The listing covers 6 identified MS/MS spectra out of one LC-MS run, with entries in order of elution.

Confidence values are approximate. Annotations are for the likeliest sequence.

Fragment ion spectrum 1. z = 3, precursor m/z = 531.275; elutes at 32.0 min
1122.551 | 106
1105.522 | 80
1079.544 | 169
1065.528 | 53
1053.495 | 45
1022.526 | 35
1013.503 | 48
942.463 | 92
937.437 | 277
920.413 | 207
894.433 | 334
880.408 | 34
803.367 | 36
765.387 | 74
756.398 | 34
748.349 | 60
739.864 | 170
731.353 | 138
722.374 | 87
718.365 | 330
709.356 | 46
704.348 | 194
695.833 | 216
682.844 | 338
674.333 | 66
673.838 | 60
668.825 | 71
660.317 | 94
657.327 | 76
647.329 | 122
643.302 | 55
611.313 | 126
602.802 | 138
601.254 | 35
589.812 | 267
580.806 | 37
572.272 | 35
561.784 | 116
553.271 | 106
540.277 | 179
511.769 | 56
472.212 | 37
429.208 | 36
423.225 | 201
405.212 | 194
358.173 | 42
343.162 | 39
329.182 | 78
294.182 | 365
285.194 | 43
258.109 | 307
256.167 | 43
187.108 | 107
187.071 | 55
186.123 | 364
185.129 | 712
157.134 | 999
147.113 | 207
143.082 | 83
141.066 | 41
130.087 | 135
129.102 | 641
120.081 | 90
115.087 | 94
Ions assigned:
mz,ion
147.113,y1 +K
294.182,y2 +F
423.225,y3 +E
765.387,y6 +GQR[+0.9840]
880.408,y7 +D
937.437,y8 +G
1065.528,y9 +K
1122.551,y10 +G
561.784,y10(2+)
611.313,y11(2+) +V
668.825,y12(2+) +D
704.348,y13(2+) +A
739.864,y14(2+) +A
185.129,b2 +LA
256.167,b3 +A
129.102,y1-18
130.087,y1-17
405.212,y3-18
920.413,y8-17
1105.522,y10-17
553.271,y10-17(2+)
602.802,y11-17(2+)
660.317,y12-17(2+)
695.833,y13-17(2+)
731.353,y14-17(2+)
157.134,a2
115.087,internal AA-28
143.082,internal AA
186.123,internal GK
187.071,internal AD
258.109,internal AAD
285.194,internal VGK
343.162,internal ADVG
358.173,internal GKGD
472.212,internal GQR[+0.9840]E
120.081,immonium F
Proposed peptide: LAADVGKGDGQR[+0.9840]EFK
Confidence in the match: fairly high
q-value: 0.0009
Residues the ladder does not order: G10-R12

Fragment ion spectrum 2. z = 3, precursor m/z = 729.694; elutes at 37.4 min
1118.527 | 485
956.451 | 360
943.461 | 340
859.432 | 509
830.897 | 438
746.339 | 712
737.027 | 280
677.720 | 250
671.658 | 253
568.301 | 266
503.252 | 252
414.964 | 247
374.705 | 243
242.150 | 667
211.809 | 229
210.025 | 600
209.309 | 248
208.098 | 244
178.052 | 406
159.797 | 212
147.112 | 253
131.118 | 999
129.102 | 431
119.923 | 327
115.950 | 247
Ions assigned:
mz,ion
147.112,y1 +K
503.252,y4 +QNN
746.339,y6 +NE
859.432,y7 +I
1118.527,y9 +C[+57.0215]V
830.897,y13(2+)
242.150,b2 +LQ
956.451,b7
129.102,y1-18
Proposed peptide: LQQ[+0.9840]RYEHLC[+57.0215]VINEQNNK
Confidence in the match: fairly high
Residues the ladder does not order: L1-Q2, Q3-R4, Y5-H7, C9-V10, N12-E13, Q14-N16

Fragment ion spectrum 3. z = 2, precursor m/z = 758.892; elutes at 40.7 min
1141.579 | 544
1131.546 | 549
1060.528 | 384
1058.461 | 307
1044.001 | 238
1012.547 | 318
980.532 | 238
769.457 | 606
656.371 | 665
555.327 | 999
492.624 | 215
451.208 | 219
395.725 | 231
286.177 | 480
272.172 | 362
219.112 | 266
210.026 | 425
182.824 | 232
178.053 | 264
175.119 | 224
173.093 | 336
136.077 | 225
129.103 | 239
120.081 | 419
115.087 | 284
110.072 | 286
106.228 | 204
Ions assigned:
mz,ion
175.119,y1 +R
272.172,y2 +P
555.327,y5 +PSV
656.371,y6 +T
769.457,y7 +I
1012.547,y9 +NE
1141.579,y10 +E
219.112,b2 +FA
120.081,immonium F
Proposed peptide: FARENEITPSVPR as its M+1 isotope
Confidence in the match: fairly high
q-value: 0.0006
Residues the ladder does not order: F1-A2, N5-E6, P9-V11

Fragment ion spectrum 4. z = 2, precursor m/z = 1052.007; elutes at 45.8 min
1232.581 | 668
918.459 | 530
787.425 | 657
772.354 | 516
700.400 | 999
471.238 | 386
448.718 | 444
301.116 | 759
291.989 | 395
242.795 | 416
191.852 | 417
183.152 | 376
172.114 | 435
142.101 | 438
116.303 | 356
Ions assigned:
mz,ion
700.400,y6
787.425,y7 +S
918.459,y8 +M
1232.581,y11 +ENA
301.116,b3 +GEN
772.354,b8
Proposed peptide: GENVATAEVENAMSPSLQQK
Confidence in the match: fairly high
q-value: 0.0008
Residues the ladder does not order: G1-N3, V4-E8, E10-A12, P15-K20

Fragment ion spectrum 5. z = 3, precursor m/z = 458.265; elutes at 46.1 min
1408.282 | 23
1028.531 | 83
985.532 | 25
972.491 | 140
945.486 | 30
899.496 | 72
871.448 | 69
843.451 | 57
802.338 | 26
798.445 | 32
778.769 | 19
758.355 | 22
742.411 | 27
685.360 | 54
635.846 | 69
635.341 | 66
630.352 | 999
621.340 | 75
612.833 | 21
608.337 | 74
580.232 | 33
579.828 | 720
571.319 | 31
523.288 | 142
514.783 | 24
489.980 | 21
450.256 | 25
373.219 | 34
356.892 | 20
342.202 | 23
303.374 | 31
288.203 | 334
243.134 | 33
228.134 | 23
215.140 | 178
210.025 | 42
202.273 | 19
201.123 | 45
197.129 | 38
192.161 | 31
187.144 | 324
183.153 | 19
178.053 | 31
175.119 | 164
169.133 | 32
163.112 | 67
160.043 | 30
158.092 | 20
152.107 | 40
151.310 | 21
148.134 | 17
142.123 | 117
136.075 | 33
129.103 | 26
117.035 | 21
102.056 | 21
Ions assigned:
mz,ion
175.119,y1 +R
288.203,y2 +I
523.288,y8(2+)
579.828,y9(2+) +L
630.352,y10(2+) +T
215.140,b2 +IT
158.092,y1-17
685.360,y5-17
798.445,y6-17
899.496,y7-17
450.256,y7-17(2+)
1028.531,y8-17
571.319,y9-17(2+)
197.129,b2-18
187.144,a2
243.134,internal LE
102.056,immonium E
Proposed peptide: ITLETLREEIR
Confidence in the match: fairly high
Residues the ladder does not order: E4-E9

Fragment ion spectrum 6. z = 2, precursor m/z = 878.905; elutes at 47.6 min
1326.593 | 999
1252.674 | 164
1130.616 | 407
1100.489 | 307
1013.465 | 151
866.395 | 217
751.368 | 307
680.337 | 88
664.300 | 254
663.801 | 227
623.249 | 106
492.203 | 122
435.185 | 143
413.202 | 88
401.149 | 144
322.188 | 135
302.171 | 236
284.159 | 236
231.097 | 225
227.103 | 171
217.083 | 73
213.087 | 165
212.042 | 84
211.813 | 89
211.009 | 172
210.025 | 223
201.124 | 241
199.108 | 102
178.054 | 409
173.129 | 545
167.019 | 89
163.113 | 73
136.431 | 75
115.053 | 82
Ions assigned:
mz,ion
322.188,y2 +FR
680.337,y5 +TQE
751.368,y6 +A
866.395,y7 +D
1013.465,y8 +F
1100.489,y9 +S
1326.593,y11 +PE
663.801,y11(2+)
201.124,b2 +SI
302.171,b3 +T
284.159,b3-18
413.202,b4-18
173.129,a2
199.108,internal EP-28
213.087,internal TE-18
217.083,internal ES
227.103,internal EP
231.097,internal TE
435.185,internal FDAT
664.300,y11(2+) isotope
Proposed peptide: SITEPESFDATQEFR
Confidence in the match: high
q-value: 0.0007
Specificity: one end was not made by the enzyme
Residues the ladder does not order: S1-I2, P5-E6, T11-E13, F14-R15

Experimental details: enzyme=trypsin. For these measurements the instrument was Q Exactive and fragmentation was done by HCD.